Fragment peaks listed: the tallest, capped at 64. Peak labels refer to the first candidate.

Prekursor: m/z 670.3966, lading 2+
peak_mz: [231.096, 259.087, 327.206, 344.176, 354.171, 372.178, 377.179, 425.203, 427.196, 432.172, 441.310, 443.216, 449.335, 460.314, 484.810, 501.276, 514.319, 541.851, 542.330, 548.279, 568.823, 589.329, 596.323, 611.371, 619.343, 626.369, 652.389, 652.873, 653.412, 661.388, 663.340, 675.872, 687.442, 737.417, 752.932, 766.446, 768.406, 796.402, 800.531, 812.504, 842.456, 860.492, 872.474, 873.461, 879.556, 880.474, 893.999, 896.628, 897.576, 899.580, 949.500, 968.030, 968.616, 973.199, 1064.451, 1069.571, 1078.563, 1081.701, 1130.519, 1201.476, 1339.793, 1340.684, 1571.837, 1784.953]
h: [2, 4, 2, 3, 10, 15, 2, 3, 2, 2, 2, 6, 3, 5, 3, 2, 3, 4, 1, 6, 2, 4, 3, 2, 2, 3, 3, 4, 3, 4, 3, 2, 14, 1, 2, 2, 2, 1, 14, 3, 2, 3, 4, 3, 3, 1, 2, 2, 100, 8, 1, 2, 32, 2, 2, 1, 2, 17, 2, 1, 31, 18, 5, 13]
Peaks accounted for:
m/z 460.314: y3 +K(hib)VK
m/z 687.442: y5 +NL
m/z 800.531: y6 +I
m/z 897.576: y7 +P
m/z 968.616: y8 +A
m/z 484.810: y8++
m/z 1081.701: y9 +I
m/z 259.087: b2 +EE
m/z 372.178: b3 +I
m/z 443.216: b4 +A
m/z 880.474: b8
m/z 354.171: b3-H2O
m/z 425.203: b4-H2O
m/z 231.096: a2
m/z 344.176: a3
m/z 661.388: precursor-H2O++
m/z 1339.793: precursor
Peptide call: EEIAPINLK(hib)VK, leaning, 80%; else EEIAPINLKVK(hib), doubtful, 10%
The peaks do not settle the modification site.
Species: Mus musculus

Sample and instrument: The sample was sourced from Mus musculus. Sample details: material: kidney. Digested with trypsin. The spectra were recorded on timsTOF Pro. Processing: isotope clusters collapsed and converted to charge 1; other peaks left as measured.